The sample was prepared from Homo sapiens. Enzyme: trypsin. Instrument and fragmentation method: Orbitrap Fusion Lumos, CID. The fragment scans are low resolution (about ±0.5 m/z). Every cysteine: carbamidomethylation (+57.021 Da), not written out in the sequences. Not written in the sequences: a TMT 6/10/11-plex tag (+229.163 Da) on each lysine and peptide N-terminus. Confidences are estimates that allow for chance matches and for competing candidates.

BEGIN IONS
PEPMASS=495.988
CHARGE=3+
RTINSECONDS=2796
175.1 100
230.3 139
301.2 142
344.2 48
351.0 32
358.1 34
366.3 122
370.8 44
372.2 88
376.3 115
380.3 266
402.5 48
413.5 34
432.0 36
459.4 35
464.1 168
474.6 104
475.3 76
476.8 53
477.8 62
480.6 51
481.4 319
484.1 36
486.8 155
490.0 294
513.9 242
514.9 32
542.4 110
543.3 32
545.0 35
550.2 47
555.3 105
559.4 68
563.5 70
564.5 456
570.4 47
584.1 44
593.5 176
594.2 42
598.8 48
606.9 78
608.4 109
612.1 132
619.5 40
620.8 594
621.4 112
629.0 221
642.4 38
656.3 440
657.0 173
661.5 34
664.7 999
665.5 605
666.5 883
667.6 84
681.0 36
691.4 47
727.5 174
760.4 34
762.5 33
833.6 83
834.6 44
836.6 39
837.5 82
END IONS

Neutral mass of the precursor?
1484.942 Da; that is (m/z − 1.00728) times 3.

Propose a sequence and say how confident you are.
ATKPAVTLAR
Chance of being right: 99%
Other contenders: -

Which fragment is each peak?
- 175.1: y1
- 301.2: b1
- 380.3: b3++
- 490.0: precursor-H2O+++
- 513.9: b6++
- 559.4: y5
- 564.5: b7++
- 593.5: y9++
- 612.1: b8-H2O++
- 620.8: b8++
- 656.3: b9++
- 727.5: y7